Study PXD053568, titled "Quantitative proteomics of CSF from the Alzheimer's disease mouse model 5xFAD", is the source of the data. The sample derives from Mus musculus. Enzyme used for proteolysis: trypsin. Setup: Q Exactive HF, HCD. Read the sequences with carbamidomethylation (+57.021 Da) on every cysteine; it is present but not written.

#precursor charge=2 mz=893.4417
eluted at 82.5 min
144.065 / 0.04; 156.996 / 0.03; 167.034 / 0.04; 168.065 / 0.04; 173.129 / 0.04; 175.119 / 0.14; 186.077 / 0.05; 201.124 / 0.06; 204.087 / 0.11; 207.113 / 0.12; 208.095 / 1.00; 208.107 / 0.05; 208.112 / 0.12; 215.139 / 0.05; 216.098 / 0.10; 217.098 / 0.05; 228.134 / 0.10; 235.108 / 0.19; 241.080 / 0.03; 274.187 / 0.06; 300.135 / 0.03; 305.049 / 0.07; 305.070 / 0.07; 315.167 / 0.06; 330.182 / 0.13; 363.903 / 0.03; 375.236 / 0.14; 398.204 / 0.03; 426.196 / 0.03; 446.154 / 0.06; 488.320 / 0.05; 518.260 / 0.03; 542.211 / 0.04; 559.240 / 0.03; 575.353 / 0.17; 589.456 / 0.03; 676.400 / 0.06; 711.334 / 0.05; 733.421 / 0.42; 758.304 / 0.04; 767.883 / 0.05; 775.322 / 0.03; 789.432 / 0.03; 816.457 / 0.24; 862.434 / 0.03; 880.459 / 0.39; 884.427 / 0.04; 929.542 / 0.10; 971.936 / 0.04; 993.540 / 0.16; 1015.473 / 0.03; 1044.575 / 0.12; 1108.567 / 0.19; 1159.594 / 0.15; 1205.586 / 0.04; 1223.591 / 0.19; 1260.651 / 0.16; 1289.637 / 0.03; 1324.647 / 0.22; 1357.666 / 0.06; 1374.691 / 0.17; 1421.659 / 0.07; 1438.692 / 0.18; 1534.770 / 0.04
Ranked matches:
1. FSINTDDIM[Oxidation]GTSLTVR, very high, 99%
Mods: oxidation on M9; Chemical formula: C75H124N20O28S; Monoisotopic mass: 1784.8615 Da; Error: +4.1 ppm; Bonds covered: 14 of 15; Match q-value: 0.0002; Protein: Alpha-2-macroglobulin-P (A2m, Q6GQT1); Position in protein: 413-428; Species: Mus musculus; Neutral mass: 1784.869 Da
What each peak is:
int SI-28: 173.13
y1: 175.12
int SI: 201.12
a2: 207.11
int LT: 215.14
int NT: 216.10
b2-18: 217.10
int IN: 228.13
b2: 235.11
y2: 274.19
int SIN: 315.17
b3-18: 330.18
y3: 375.24
int NTDD: 446.15
y4: 488.32
y5: 575.35
y6: 676.40
y13-17(2+): 711.33
y7: 733.42
y14-17(2+): 767.88
b7-18: 775.32
y8-64: 816.46
y8: 880.46
p-18(2+): 884.43
y9-64: 929.54
y9: 993.54
y10-64: 1044.58
y10: 1108.57
y11-64: 1159.59
y11-18: 1205.59
y11: 1223.59
y12-64: 1260.65
y12: 1324.65
y13-64: 1374.69
y13-17: 1421.66
y13: 1438.69